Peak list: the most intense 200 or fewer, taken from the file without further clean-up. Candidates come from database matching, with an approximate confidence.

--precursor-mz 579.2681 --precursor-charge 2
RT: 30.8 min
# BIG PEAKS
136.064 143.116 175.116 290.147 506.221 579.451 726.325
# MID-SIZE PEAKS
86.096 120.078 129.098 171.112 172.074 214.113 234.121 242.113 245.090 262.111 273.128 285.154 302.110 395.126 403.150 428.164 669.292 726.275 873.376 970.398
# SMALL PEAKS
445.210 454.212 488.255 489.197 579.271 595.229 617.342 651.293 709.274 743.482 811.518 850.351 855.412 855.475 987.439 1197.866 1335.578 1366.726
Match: AVNFGYTDDR, probability 99%
Modifications: none
Formula: C50H72N14O18
Monoisotopic mass: 1156.5149 Da
Bond coverage: 7 of 9
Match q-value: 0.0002
Neutral mass: 1156.522 Da
Identified fragments: 290.15 y2, 175.12 y1, 506.22 y4, 726.33 y6, 143.12 a2, 873.38 y7, 669.29 y5, 120.08 immonium F, 171.11 b2, 285.15 b3, 273.13 y2-NH3, 970.40 y8-NH3, 489.20 y4-NH3, 579.27 prec^2, 651.29 y5-H2O, 709.27 y6-NH3, 850.35 b8-H2O, 987.44 y8

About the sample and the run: Proteolysis: trypsin.